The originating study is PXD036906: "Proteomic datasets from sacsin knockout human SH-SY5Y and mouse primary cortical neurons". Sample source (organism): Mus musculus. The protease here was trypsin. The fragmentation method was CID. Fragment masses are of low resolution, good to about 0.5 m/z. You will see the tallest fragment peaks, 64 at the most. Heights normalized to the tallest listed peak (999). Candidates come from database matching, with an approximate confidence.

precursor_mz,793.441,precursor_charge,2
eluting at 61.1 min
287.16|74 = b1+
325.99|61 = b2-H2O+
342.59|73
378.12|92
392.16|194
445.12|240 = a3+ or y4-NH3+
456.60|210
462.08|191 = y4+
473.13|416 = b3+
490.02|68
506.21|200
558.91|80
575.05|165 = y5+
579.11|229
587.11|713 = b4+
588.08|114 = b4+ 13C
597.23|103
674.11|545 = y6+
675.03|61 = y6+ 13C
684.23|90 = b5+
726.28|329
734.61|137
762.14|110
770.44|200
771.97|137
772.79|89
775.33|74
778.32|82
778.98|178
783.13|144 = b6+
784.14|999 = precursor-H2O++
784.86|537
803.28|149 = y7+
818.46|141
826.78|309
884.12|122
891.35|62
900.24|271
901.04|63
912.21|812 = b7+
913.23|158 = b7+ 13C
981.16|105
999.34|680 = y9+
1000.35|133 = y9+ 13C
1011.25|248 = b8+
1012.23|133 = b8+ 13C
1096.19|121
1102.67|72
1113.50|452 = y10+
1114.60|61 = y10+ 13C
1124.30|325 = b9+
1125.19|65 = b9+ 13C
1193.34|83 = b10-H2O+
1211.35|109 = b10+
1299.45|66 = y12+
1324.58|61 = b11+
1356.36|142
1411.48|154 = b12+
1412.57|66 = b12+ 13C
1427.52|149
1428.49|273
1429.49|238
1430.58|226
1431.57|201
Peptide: (tmt)-GGENPVEVISLSR (prob. 0.99)
Mods: a TMT 6/10/11-plex tag on the N-terminus; Monoisotopic mass: 1584.8674 Da; Explained intensity: 57%; Bond coverage: 11 of 12; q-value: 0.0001; Taxon: Mus musculus